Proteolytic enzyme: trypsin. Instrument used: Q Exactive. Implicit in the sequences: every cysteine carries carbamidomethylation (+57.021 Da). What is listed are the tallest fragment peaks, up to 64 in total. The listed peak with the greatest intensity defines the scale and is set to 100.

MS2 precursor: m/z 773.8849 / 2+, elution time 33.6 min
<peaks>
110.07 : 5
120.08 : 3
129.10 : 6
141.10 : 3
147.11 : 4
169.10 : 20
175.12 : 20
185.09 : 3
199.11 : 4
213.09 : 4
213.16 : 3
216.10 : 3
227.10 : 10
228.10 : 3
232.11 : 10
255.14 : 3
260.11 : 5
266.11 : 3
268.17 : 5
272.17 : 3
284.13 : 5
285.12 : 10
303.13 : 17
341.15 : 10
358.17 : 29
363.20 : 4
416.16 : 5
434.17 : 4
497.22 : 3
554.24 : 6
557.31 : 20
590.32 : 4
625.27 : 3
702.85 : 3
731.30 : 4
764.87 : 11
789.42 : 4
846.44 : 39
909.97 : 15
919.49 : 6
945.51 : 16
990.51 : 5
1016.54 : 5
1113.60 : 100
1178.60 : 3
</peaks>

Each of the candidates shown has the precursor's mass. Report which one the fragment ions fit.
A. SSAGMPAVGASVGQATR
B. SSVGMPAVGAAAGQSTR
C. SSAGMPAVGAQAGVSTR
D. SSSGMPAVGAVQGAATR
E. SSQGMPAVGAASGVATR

Choice C (SSAGMPAVGAQAGVSTR).

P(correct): 0.99
Fragment assignments: 141.10 (int. PA-CO), 169.10 (int. PA), 175.12 (y(1)), 216.10 (int. SAG), 228.10 (b(3)-H2O), 260.11 (int. AGM), 268.17 (int. PAV), 285.12 (b(4)-H2O), 303.13 (b(4)), 363.20 (y(3)), 416.16 (b(5)-H2O), 434.17 (b(5)), 557.31 (y(12)^2), 590.32 (y(6)), 764.87 (p-H2O^2), 789.42 (y(8)), 846.44 (y(9)), 945.51 (y(10)), 1016.54 (y(11)), 1113.60 (y(12))